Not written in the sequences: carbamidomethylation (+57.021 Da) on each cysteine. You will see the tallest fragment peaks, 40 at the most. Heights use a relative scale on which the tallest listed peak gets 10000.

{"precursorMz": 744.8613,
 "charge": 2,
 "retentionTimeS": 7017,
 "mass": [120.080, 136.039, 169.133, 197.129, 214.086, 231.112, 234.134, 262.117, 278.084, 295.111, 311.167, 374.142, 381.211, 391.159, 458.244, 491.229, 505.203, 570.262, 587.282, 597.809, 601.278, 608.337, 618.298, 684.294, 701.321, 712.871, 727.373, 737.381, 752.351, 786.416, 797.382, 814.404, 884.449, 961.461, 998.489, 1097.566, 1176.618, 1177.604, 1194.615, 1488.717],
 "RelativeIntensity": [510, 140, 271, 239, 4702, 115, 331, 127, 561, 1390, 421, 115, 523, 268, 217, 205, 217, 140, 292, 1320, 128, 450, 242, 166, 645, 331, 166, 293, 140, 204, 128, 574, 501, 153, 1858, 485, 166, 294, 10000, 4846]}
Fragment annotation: no ion series assigned
Peptide: unassigned

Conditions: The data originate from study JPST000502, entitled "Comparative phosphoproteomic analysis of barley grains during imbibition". The study asks how after-ripening, which reduces grain dormancy, changes phosphosignaling in barley embryos during water imbibition. Freshly harvested and after-ripened half-grains were imbibed for 0, 1, 3 and 10 h, and the phosphoproteomes of the dissected embryos were compared. Conditions of this sample: organism: Hordeum vulgare; strain: Golden Promise; material: embryo; extract: phosphopeptide enrichment (HAMMOC, titania). Digestion was done with trypsin. The instrument in this experiment was TripleTOF 5600.